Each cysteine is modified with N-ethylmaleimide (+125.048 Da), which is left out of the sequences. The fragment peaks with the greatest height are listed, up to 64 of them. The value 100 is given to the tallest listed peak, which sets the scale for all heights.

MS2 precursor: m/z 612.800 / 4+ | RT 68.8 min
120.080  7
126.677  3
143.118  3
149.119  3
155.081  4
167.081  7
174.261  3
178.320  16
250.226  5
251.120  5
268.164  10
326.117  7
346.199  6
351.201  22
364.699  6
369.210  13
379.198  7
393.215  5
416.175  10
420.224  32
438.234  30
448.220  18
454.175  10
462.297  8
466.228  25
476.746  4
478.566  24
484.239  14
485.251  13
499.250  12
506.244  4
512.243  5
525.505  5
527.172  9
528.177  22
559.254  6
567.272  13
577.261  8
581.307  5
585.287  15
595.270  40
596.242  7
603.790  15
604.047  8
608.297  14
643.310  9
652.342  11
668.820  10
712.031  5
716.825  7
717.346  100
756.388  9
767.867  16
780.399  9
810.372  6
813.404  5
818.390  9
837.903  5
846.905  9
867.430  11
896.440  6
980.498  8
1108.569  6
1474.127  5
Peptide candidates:
- MFHLNIGTTPCQLSQADYRK, probability 0.99
Elemental formula: C107H166N30O32S2; Monoisotopic mass: 2447.1726 Da; Matched intensity: 42%; Backbone bonds with an ion: 12 of 19; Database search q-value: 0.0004; Residues the ladder does not order: M1-H3, L4-N5, Q12-L13, D17-K20
Peak labels: imm. F (120.080); a2 (251.120); int(PC) (326.117); b3 (416.175); int(PCQ) (454.175); y11^3 (478.566); b9-H2O^2 (499.250); y12^3 (512.243); y4 (581.307); precursor-H2O^4 (608.297); b5 (643.310); y5 (652.342); y10^2 (668.820); y11^2 (717.346); b6 (756.388); y12^2 (767.867); y6 (780.399); b7 (813.404); y13^2 (818.390); y14-H2O^2 (837.903); y14^2 (846.905); y7 (867.430); b8-H2O (896.440); y9 (1108.569)

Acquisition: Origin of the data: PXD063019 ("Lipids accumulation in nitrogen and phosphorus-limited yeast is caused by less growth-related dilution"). The study's record names Yarrowia lipolytica and Rhodotorula toruloides. Conditions of this sample: strain: IFO0880; material: cells; method: label-free data-dependent acquisition, Orbitrap Fusion Lumos. The protease here was trypsin. Fragmented by HCD.